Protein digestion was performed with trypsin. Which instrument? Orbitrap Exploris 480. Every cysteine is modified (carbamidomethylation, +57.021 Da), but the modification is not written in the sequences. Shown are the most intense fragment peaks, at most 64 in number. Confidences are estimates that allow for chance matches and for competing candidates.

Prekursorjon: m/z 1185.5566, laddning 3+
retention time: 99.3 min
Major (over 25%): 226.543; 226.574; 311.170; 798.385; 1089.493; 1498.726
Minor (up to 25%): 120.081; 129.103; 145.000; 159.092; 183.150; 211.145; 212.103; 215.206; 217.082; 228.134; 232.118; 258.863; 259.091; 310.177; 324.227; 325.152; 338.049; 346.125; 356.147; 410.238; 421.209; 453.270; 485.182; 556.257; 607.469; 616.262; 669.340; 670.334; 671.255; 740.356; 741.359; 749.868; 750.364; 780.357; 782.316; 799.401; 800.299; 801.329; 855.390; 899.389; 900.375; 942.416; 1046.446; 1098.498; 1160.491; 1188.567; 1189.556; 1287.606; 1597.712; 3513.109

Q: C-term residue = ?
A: Lysine, written K.

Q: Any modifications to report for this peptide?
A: No, nothing to report.

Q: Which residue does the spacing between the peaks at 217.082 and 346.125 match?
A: The residue matching the gap of 129.043 is glutamate (E), residue mass 129.043.

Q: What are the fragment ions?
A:
  310.177 y2
  740.356 y6
  855.390 y7
  942.416 y8
  1089.493 y9
  1188.567 y10
  1287.606 y11
  1498.726 y13
  749.868 y13^2
  799.401 y14^2
  217.082 b2
  346.125 b3
  556.257 b5
  669.340 b6
  798.385 b7
  1597.712 b13
  129.103 y1-H2O
  421.209 y3-H2O
  741.359 y13-NH3^2
  311.170 VPN internal
  324.227 PIL internal
  356.147 EEP internal
  410.238 VPNV internal
  453.270 EPIL internal
  120.081 F immonium
  159.092 W immonium
  750.364 y13^2+i

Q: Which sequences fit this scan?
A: SEEPILEPEEEWEVFGGVPNVVFSDAMVEYK (0.99)

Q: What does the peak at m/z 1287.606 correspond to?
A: The signal at m/z 1287.606 corresponds to y11, namely the last 11 residues (VVFSDAMVEYK), charge 1+.

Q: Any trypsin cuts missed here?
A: No site was missed.

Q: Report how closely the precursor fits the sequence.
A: With a calculated m/z of 1185.5568, the error comes to -0.2 ppm.

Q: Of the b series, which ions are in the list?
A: b2, b3, b5, b6, b7 and b13.